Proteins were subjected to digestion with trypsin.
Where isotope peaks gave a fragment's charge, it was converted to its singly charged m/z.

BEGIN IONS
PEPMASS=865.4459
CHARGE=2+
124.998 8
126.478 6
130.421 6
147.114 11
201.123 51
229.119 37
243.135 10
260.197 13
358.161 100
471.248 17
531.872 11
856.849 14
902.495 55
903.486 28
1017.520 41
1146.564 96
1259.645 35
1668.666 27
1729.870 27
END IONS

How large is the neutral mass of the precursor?
Evaluating 2 × (m/z − 1.00728) gives 1728.877 Da.

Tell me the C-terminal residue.
Lysine (K)

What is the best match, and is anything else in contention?
  DLELIEN[+0.9840]DRLEELK [0.95]

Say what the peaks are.
y1+	147.114
y2+	260.197
y7+	902.495
y8+	1017.520
y9+	1146.564
y10+	1259.645
b2+	229.119
b3+	358.161
b4+	471.248
a2+	201.123
int LE	243.135

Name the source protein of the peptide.
Uncharacterized protein LOC113505135 (LOC113505135, A0A7E5WSA1, Trichoplusia ni), residues 848 to 861.

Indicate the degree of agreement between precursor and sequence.
The m/z calculates to 865.4464, so the error is -0.5 ppm.

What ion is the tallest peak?
mz=358.161; ion=b3+; description=the first 3 residues (DLE), charge 1+

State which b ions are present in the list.
b2, b3 and b4.